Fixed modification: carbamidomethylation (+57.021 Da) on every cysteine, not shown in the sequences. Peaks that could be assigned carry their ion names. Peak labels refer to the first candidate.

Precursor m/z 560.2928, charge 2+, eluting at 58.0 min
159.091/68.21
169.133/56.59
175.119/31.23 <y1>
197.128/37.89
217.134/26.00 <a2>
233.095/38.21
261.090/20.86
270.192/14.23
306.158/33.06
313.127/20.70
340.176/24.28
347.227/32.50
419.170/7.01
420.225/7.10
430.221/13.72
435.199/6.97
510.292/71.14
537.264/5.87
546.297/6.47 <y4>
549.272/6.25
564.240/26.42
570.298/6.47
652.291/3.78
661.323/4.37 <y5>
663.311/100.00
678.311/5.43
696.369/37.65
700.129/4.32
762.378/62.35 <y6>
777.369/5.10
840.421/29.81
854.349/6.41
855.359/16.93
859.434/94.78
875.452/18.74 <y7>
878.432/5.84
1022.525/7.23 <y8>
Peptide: PFLTDNKER [99%]
Elemental formula: C49H78N14O16; Monoisotopic mass: 1118.5720 Da; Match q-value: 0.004; Protein match: Complement C4 (LOC106573398, A0ABM3EVL7); Organism: Salmo salar; Residues the ladder does not order: N6-E8

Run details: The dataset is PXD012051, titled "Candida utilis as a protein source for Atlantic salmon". Sample origin: Salmo salar. Recorded for this sample: material: blood plasma. Digestion protease: trypsin. Acquired on Q Exactive.